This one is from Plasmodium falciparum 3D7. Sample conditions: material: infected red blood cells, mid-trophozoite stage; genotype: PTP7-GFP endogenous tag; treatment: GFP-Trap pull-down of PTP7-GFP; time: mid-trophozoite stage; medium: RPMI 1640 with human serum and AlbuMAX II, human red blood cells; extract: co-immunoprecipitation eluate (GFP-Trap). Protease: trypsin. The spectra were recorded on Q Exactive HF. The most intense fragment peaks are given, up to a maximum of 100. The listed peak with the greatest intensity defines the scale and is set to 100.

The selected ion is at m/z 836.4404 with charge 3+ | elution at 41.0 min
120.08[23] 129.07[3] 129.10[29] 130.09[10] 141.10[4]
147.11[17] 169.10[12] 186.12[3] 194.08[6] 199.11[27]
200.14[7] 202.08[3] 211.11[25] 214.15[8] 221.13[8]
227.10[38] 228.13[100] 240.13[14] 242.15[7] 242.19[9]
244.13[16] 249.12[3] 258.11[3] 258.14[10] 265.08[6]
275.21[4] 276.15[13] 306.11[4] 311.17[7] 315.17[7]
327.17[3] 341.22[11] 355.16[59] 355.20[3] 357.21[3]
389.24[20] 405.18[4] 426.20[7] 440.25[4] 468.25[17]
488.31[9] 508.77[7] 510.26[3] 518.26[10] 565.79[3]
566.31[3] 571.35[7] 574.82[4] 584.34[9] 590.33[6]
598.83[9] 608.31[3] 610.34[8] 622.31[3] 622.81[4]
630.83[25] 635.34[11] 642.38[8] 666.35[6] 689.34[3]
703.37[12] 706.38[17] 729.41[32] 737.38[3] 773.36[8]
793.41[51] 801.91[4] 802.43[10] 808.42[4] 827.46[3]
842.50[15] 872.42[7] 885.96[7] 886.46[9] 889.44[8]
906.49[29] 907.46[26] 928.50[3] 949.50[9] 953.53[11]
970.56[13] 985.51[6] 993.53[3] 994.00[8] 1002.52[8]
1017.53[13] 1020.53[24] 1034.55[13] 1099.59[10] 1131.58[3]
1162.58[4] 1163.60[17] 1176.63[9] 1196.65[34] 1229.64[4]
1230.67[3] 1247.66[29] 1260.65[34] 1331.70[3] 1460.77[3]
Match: VQIKDKDTTFAPEQISAM(+15.99)VLEK 99%
PTMs: oxidation on M18; Calculated monoisotopic mass: 2506.2989 Da; Precursor error: +0.2 ppm; Backbone bonds with an ion: 17 of 21; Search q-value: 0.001; From protein: Endoplasmic reticulum chaperone BIP (PF3D7_0917900, Q8I2X4); Protein positions: 129-150; Species: Plasmodium falciparum
Assigned peaks:
120.08 → Imm-F
129.10 → y1-H2O
130.09 → y1-NH3
141.10 → AP-CO internal
147.11 → y1
169.10 → AP internal
199.11 → PE-CO internal
200.14 → a2
211.11 → b2-NH3
214.15 → QI-CO internal
221.13 → TF-CO internal
227.10 → PE internal
228.13 → b2
242.15 → QI internal
242.19 → IK internal
244.13 → KD internal
249.12 → TF internal
258.11 → EQ internal
258.14 → y2-H2O
276.15 → y2
306.11 → SAM(+15.99) internal
341.22 → b3
355.16 → PEQ internal
357.21 → IKD internal
389.24 → y3
405.18 → SAM(+15.99)V internal
426.20 → APEQ internal
468.25 → PEQI internal
488.31 → y4
508.77 → y9-H2O^2
571.35 → y5-CH4SO
584.34 → b5
598.83 → y11-CH4SO^2
622.31 → y11-NH3^2
622.81 → y11-NH3^2 isotope
630.83 → y11^2
635.34 → y5
642.38 → y6-CH4SO
666.35 → y12^2
706.38 → y6
729.41 → y7-CH4SO
737.38 → b13^2
793.41 → y7
827.46 → b7
842.50 → y8-CH4SO
889.44 → y16-H2O^2
906.49 → y8
928.50 → b8
1017.53 → y9-NH3
1034.55 → y9
1099.59 → y10-CH4SO
1131.58 → y20-H2O^2
1163.60 → y10
1176.63 → b10
1196.65 → y11-CH4SO
1229.64 → b11-H2O
1247.66 → b11
1260.65 → y11
1331.70 → y12